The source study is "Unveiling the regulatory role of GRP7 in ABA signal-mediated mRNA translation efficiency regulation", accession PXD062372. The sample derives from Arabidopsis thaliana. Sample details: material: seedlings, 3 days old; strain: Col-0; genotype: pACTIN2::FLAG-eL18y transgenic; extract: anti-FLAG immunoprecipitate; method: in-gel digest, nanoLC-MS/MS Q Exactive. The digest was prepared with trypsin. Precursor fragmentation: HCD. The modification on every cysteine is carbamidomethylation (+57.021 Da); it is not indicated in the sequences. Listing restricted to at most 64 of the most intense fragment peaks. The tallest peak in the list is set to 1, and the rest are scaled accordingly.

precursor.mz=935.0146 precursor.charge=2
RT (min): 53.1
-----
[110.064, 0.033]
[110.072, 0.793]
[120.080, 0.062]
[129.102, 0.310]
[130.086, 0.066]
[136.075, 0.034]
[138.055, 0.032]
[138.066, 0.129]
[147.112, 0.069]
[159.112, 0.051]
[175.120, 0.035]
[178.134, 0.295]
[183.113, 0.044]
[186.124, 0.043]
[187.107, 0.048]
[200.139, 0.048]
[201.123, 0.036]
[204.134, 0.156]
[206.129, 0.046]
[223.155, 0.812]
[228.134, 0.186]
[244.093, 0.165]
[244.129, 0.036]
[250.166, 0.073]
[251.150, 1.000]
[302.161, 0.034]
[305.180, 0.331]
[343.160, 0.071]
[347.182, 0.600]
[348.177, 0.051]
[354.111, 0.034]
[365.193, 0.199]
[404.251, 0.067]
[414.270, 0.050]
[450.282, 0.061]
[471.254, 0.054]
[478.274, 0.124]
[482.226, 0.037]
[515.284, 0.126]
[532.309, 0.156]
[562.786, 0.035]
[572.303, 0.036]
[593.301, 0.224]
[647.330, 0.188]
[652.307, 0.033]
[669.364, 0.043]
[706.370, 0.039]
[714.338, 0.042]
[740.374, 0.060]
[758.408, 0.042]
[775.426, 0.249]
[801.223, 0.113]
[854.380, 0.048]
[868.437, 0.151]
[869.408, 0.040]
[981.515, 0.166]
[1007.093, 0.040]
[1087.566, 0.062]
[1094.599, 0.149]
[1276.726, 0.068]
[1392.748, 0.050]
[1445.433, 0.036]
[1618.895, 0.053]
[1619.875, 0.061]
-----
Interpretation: HLNLDFQLIKDQVTGK (almost certain, 99%)
Modified residues: none
Calculated monoisotopic mass: 1868.0156 Da
Error: -0.5 ppm
Share of listed intensity explained: 82%
Bonds covered: 14 of 15
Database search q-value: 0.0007
Measured neutral mass: 1868.015 Da
Order not shown by the fragments: H1-L2
Marked peaks: 110.072 -> imm. H | 120.080 -> imm. F | 129.102 -> y1-18 | 130.086 -> y1-17 | 147.112 -> y1 | 183.113 -> VT-18 internal | 186.124 -> y2-18 | 187.107 -> y2-17 | 200.139 -> LN-28 internal | 201.123 -> VT internal | 204.134 -> y2 | 223.155 -> a2 | 228.134 -> LN internal | 244.093 -> DQ internal | 244.129 -> KD internal | 251.150 -> b2 | 305.180 -> y3 | 343.160 -> NLD internal | 347.182 -> b3-18 | 365.193 -> b3 | 404.251 -> y4 | 450.282 -> a4 | 471.254 -> KDQV internal | 478.274 -> b4 | 515.284 -> y5-17 | 532.309 -> y5 | 593.301 -> b5 | 647.330 -> y6 | 669.364 -> b11^2 | 740.374 -> b6 | 758.408 -> y7-17 | 775.426 -> y7 | 868.437 -> b7 | 981.515 -> b8 | 1094.599 -> b9 | 1276.726 -> y11 | 1618.895 -> y14